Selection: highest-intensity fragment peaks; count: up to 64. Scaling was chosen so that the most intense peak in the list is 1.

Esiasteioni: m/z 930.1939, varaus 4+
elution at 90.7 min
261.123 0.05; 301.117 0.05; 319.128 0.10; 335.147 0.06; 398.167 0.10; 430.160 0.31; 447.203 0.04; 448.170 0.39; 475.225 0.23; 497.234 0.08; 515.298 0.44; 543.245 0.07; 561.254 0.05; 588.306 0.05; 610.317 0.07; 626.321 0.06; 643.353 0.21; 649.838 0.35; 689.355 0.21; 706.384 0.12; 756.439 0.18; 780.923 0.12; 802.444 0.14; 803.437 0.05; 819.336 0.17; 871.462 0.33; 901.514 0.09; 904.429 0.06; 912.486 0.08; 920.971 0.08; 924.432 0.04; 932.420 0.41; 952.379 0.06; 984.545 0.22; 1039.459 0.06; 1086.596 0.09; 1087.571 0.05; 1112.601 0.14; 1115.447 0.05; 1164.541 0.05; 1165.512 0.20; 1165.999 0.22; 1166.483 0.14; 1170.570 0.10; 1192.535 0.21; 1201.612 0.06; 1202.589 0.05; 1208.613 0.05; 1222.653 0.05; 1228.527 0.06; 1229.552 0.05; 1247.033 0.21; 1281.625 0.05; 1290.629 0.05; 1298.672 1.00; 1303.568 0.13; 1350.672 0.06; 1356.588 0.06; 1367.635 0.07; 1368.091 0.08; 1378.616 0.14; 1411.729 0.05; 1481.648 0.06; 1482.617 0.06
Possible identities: no reliable match
Observed mass: 3716.746 Da

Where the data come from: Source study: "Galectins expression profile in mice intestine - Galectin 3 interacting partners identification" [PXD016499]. The specimen is from Mus musculus. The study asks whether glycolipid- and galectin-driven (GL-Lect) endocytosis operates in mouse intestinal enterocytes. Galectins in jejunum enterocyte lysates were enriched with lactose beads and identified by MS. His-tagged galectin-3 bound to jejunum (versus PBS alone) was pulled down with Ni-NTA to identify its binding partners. Sample details: strain: C57BL/6; material: jejunum enterocytes. Protein cleavage by trypsin. The method of fragmentation was HCD.